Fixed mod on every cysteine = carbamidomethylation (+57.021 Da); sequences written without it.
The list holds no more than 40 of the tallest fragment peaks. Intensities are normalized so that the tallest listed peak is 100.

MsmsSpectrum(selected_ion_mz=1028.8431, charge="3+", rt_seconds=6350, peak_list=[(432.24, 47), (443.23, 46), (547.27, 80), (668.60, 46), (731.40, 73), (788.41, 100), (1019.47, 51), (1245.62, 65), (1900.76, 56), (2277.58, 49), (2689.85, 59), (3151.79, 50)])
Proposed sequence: ELLSFYDFDGDNTPIIQGSALGALN(+0.98)GVEK
Match probability: 50%
Neutral mass: 3083.507 Da
Peak annotations: 432.24 -> y4+; 547.27 -> y5+; 731.40 -> y7+; 788.41 -> y8+

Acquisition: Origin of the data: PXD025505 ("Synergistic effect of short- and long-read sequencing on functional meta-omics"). Proteins co-extracted from frozen feces (Qiagen AllPrep, APP buffer precipitation); 1 µg run into one SDS gel band, in-gel reduction, alkylation and trypsin digestion; nanoLC-MS/MS with a 120 min gradient on a Q Exactive HF, data-dependent top-10. Sample details: organism: human gut metagenome; material: feces; clinical group: healthy; extract: protein fraction from sequential DNA/RNA/protein extraction, in-gel tryptic digest. The sample was digested using trypsin. What were the spectra measured on? Q Exactive HF.